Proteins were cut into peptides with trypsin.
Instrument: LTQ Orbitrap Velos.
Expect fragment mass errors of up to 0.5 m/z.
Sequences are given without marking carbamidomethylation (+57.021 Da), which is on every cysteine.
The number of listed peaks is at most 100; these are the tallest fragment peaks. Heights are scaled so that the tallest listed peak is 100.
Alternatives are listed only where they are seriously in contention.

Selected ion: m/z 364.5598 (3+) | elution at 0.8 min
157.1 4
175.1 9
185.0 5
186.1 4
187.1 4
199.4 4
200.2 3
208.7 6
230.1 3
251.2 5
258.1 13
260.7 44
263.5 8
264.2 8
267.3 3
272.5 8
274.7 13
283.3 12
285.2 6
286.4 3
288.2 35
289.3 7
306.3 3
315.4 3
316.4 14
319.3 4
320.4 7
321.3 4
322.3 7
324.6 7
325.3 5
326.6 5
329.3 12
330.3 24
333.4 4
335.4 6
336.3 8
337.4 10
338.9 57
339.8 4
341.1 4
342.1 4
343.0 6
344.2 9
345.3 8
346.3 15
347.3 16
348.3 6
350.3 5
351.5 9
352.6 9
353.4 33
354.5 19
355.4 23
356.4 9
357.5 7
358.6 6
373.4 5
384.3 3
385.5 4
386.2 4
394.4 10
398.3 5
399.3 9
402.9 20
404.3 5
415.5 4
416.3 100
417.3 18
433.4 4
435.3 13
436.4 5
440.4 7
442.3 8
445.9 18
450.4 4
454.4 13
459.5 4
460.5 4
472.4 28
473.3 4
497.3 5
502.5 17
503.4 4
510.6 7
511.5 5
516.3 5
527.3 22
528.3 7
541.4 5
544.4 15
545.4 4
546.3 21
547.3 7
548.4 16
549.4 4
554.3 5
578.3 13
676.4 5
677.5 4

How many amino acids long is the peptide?
9 residues.

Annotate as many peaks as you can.
175.1 is y1+ | 288.2 is y2+ | 416.3 is y3+ | 544.4 is y4+ | 329.3 is y5++ | 454.4 is y7++ | 322.3 is b3+ | 435.3 is b4+ | 548.4 is b5+ | 274.7 is b5++ | 676.4 is b6+ | 338.9 is b6++ | 402.9 is b7++ | 399.3 is y3-NH3+ | 527.3 is y4-NH3+ | 417.3 is y3+ M+1 | 528.3 is y4-NH3+ M+1 | 545.4 is y4+ M+1 | 549.4 is b5+ M+1

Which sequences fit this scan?
ALHILQQLR (0.99)